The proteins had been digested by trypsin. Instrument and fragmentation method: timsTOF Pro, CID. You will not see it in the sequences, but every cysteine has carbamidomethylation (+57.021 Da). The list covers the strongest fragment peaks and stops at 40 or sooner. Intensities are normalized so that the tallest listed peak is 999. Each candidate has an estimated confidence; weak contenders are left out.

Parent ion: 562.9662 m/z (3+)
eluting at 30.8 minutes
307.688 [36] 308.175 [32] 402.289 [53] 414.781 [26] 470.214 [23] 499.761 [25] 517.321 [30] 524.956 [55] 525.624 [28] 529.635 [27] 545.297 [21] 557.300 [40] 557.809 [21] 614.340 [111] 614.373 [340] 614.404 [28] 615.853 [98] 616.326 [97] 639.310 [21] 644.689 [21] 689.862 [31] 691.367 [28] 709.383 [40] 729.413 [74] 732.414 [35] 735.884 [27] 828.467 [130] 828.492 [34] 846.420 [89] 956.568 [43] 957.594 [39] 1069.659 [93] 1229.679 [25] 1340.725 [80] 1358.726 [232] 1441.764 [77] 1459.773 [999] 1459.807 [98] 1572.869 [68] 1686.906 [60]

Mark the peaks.
402.289 → y3
517.321 → y4
614.373 → y5
307.688 → y5 2+
828.467 → y7
956.568 → y8
1069.659 → y9
1229.679 → y10
1358.726 → y11
1459.773 → y12
1572.869 → y13
524.956 → y13 3+
1340.725 → y11-H2O
1441.764 → y12-H2O
557.300 → precursor-NH3 3+
1686.906 → precursor

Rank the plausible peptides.
  GGITECLKVDPDKVR, probability 0.99